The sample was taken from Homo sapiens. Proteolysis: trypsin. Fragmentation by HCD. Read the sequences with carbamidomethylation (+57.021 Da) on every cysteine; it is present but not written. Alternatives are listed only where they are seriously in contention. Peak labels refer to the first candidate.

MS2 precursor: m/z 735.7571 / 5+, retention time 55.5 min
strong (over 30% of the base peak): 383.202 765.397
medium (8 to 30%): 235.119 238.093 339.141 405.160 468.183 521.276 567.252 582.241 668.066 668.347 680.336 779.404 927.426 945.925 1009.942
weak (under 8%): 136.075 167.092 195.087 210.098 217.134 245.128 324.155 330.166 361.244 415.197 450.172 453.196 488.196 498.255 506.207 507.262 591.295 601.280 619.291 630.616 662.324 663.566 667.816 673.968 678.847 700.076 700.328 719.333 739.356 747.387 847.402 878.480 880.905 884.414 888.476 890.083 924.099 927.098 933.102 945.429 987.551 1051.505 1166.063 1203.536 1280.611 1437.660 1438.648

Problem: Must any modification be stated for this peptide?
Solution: Yes; carbamylation on the N-terminus.

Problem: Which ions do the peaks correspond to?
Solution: y3+ (361.244), y4+ (521.276), y5+ (668.347), y6+ (765.397), y6++ (383.202), y7+ (878.480), b2+ (238.093), b3+ (339.141), b4+ (468.183), b5+ (567.252), b6+ (680.336), b7+ (779.404), b9++ (507.262), b12++ (678.847), b19+++ (739.356), b23+++ (890.083), b24+++ (933.102), y6-H2O+ (747.387), b4-H2O+ (450.172), b6-H2O+ (662.324), b9-H2O++ (498.255), a2+ (210.098), int(PF-CO) (217.134), int(PH) (235.119), int(PF) (245.128), int(PPE) (324.155), int(TEV) (330.166), int(PFC) (405.160), int(PPEE) (453.196), int(PFCT) (506.207), int(PPEEE) (582.241), int(PFCTL) (619.291), Y immonium (136.075)

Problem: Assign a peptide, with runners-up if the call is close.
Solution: (carb)-GHTEVIVPHLTESYNSHRDPPEEEIPFCTLK
Confidence: high
Close rivals: n/a

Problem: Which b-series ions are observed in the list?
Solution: b2, b3, b4, b5, b6, b7, b9, b12, b19, b23 and b24.

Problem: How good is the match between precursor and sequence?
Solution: A theoretical m/z of 735.7567 puts the error at +0.5 ppm.

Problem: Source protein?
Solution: Ubiquitin-like modifier-activating enzyme 6 (UBA6, A0AVT1), residues 598 to 628.

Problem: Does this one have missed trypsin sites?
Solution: 1 in total, after R18.